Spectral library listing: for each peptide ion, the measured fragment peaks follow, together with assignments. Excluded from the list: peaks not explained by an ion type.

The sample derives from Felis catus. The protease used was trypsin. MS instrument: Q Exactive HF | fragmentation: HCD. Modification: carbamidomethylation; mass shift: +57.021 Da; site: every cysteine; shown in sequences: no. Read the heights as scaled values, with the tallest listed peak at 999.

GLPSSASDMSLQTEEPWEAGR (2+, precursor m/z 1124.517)
157.097	119	internal PS-CO
167.082	94	internal PS-H2O
171.113	34	b2+
175.119	176	y1+
185.092	238	internal PS
232.141	213	y2+
254.113	284	internal PSS-H2O
272.124	107	internal PSS
274.102	29	internal ASD
303.178	355	y3+
343.163	85	internal PSSA
413.183	41	internal EPW
430.194	76	internal PSSAS
432.220	151	y4+
485.275	29	a6+
513.264	30	b6+
545.222	286	internal PSSASD
618.301	36	y5+
698.322	28	y6-NH3+
715.354	999	y6+
826.380	37	y7-H2O+
844.393	287	y7+
973.443	201	y8+
1030.449	27	y19-H2O++
1039.463	28	y19++
1074.485	526	y9+
1184.545	110	y10-H2O+
1185.520	152	y10-NH3+
1202.542	313	y10+
1315.630	338	y11+
1385.634	40	y12-NH3+
1402.660	477	y12+
1533.710	285	y13+
1648.738	210	y14+
1735.766	360	y15+
1806.794	153	y16+
1893.829	101	y17+
1980.851	112	y18+
Confidence: high, 99%